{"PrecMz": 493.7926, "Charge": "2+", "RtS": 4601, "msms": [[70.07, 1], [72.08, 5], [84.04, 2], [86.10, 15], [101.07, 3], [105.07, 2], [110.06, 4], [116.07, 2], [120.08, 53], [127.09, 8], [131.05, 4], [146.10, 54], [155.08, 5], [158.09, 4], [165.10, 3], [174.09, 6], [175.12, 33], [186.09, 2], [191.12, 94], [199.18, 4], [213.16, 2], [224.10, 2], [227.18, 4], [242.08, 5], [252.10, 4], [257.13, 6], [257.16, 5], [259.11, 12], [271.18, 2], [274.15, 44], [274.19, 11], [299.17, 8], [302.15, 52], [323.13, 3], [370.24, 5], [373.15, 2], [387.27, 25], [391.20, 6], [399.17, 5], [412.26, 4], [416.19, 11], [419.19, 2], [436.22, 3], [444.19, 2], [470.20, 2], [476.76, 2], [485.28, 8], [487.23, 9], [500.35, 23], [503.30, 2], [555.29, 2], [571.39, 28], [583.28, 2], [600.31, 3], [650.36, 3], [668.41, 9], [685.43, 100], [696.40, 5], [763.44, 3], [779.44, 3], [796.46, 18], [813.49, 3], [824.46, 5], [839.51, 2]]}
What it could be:
- (+26)-FQNALLVR | toss-up
- (+26)-FQNALIVR | toss-up
The sequence fits with Ile and with Leu.
Identified fragments (top candidate):
  685.43 y6
  146.10 a1
  120.08 imm F
  302.15 b2
  274.15 a2
  175.12 y1
  571.39 y5
  387.27 y3
  500.35 y4
  796.46 y7-NH3
  86.10 imm L/I
  416.19 b3
  274.19 y2
  487.23 b4
  668.41 y6-NH3
  485.28 p-NH3^2
  299.17 NAL internal
  174.09 b1
  257.16 y2-NH3
  370.24 y3-NH3
  399.17 b3-NH3
  72.08 imm V
  412.26 NALL internal
  199.18 LL-CO internal
  227.18 LL internal
  158.09 y1-NH3
  101.07 imm Q
  813.49 y7
  600.31 b5
  213.16 LV internal
  470.20 b4-NH3
  84.04 imm Q-NH3
  583.28 b5-NH3
  186.09 NA internal

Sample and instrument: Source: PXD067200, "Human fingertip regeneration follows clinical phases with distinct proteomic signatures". Sampled organism(s): Homo sapiens. Human fingertip amputations were treated with a silicone finger cap with a reservoir from which wound fluid was collected at regular intervals during regeneration. Wound fluid proteomes were profiled by gel-based LC-MS/MS to characterize four clinically defined regeneration phases (coagulation, hypergranulation, proliferation, epithelialization). Each wound fluid sample was separated on a gel and cut into several regions that were measured separately. Conditions of this sample: material: wound fluid; clinical group: fingertip amputation wound; treatment: silicone finger cap. Digestion was done with trypsin. Measurements were performed with Q Exactive HF as the instrument.